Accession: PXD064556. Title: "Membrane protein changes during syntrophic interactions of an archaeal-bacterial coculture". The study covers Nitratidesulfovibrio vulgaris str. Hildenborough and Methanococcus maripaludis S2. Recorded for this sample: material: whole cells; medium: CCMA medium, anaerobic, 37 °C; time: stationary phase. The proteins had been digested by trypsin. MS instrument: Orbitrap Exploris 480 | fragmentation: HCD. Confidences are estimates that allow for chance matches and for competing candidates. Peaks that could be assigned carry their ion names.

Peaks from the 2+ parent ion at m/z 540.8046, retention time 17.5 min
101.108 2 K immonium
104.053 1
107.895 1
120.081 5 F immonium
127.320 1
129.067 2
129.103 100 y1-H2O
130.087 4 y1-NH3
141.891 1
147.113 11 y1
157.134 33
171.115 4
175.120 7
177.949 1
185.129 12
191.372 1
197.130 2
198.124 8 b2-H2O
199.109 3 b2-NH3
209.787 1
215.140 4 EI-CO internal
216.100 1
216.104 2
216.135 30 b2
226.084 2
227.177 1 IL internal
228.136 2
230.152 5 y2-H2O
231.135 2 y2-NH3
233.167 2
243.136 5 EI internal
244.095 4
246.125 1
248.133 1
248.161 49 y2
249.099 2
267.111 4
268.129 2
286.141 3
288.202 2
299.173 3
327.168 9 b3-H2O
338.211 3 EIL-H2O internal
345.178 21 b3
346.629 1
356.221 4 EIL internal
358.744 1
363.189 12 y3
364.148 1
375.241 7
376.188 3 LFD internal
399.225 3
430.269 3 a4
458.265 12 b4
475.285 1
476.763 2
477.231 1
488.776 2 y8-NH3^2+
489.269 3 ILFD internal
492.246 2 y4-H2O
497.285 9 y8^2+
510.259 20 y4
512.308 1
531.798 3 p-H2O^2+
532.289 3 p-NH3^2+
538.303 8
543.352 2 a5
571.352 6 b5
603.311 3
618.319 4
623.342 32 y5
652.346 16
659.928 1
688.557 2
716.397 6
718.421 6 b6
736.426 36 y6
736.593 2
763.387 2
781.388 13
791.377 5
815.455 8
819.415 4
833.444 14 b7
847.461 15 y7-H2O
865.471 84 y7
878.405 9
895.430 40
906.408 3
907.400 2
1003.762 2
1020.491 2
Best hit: SKEILFDTK - confident, 99%
Modified residues: none | Calculated monoisotopic mass: 1079.5863 Da | Mass error: +7.7 ppm | Explained intensity: 68% | Bond coverage: 8 of 8 | Protein match: Chaperonin GroEL (groEL, Q72AL6) | Measured neutral mass: 1079.595 Da